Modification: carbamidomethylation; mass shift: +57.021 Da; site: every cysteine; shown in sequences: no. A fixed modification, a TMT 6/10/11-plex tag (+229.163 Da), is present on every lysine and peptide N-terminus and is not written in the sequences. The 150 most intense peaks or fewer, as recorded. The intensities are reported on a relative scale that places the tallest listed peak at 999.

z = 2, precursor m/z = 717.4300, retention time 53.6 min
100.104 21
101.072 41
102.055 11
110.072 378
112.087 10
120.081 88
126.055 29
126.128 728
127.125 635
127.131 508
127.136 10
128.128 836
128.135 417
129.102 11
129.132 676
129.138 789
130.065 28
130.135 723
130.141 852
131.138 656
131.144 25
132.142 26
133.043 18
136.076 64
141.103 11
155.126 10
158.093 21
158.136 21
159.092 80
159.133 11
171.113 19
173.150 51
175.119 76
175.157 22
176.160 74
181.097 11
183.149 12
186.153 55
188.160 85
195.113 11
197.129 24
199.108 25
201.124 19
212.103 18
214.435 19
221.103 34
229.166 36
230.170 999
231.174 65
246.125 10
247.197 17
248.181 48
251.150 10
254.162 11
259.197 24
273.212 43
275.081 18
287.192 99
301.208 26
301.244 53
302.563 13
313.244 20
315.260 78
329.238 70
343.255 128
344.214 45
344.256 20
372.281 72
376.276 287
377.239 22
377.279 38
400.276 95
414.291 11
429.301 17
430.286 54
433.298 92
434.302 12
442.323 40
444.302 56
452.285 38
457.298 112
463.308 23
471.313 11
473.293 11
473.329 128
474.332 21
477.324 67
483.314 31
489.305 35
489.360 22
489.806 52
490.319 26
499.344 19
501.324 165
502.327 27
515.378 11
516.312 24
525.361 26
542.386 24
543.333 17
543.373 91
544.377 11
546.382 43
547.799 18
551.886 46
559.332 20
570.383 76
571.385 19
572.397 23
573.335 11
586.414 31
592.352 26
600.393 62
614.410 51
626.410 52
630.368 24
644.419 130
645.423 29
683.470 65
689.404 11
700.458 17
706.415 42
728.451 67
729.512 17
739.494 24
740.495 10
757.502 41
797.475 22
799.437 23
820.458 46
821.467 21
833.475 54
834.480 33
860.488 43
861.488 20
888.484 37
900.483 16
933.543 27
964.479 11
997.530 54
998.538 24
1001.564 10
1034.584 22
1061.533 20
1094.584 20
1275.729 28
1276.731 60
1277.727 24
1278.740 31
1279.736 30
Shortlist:
  GLTLNCLGK | 90%
Chemical formula: C57[13C]8H114N14[15N]2O17S
Precursor error: -1.6 ppm
Bonds covered: 8 of 8
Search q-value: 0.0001
Source protein: N-alpha-acetyltransferase 15, NatA auxiliary subunit (Naa15, Q80UM3)
Protein's organism: Mus musculus
Order not fixed by the main ion series: none
Peaks accounted for: 126.128 (reporter); 127.125 (reporter); 127.131 (reporter); 127.136 (reporter); 128.128 (reporter); 128.135 (reporter); 129.132 (reporter); 129.138 (reporter); 130.135 (reporter); 130.141 (reporter); 131.138 (reporter); 131.144 (reporter); 132.142 (reporter isotope); 133.043 (immonium C(cam)); 230.170 (whole tag); 231.174 (whole tag isotope); 259.197 (a1); 287.192 (b1); 372.281 (a2); 376.276 (y1); 377.279 (y1 isotope); 400.276 (b2); 433.298 (y2); 434.302 (y2 isotope); 473.329 (a3); 474.332 (a3 isotope); 483.314 (b3-H2O); 501.324 (b3); 502.327 (b3 isotope); 546.382 (y3); 586.414 (a4); 614.410 (b4); 700.458 (a5); 706.415 (y4); 728.451 (b5); 820.458 (y5); 821.467 (y5 isotope); 860.488 (a6); 861.488 (a6 isotope); 888.484 (b6); 933.543 (y6); 1001.564 (b7); 1034.584 (y7)

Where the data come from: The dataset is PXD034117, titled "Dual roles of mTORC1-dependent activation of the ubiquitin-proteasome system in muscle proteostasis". Species: Mus musculus. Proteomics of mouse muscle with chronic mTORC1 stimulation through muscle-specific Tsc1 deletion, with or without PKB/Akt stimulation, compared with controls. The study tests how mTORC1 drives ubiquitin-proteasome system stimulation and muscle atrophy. The sample: material: skeletal muscle. Proteins were proteolysed with trypsin. Spectra from Q Exactive HF.